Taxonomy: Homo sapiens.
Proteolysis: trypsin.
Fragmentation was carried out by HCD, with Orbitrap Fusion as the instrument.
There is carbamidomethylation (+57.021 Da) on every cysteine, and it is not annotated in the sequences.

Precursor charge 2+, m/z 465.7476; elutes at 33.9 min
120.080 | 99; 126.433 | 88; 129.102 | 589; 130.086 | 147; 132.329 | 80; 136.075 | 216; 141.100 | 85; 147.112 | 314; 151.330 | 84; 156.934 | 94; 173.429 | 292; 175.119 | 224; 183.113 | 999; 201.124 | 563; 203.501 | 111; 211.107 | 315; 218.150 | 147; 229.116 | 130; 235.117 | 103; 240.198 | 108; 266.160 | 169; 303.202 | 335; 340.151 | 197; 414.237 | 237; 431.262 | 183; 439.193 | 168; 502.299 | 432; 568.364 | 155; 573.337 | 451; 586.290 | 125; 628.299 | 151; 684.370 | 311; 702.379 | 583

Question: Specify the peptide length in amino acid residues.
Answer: Number of residues: 9.

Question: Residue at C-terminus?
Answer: Lysine, K.

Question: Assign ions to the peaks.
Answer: {"y1": 147.11, "y3": 303.20, "y4": 431.26, "y5": 502.30, "y6": 573.34, "y7": 702.38, "b2": 229.12, "b6": 628.30, "y1-H2O": 129.10, "y1-NH3": 130.09, "y4-NH3": 414.24, "y7-H2O": 684.37, "b2-H2O": 211.11, "b3-H2O": 340.15, "a2": 201.12}

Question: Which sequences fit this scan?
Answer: EVEAAQGVK
Posterior probability: 99%

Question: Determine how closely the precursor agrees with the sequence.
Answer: We calculate m/z 465.7482, so the error is -1.2 ppm.

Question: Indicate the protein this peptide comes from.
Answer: Eukaryotic translation initiation factor 5B (EIF5B, O60841), residues 924 to 932.

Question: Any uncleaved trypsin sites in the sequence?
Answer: No missed cleavages.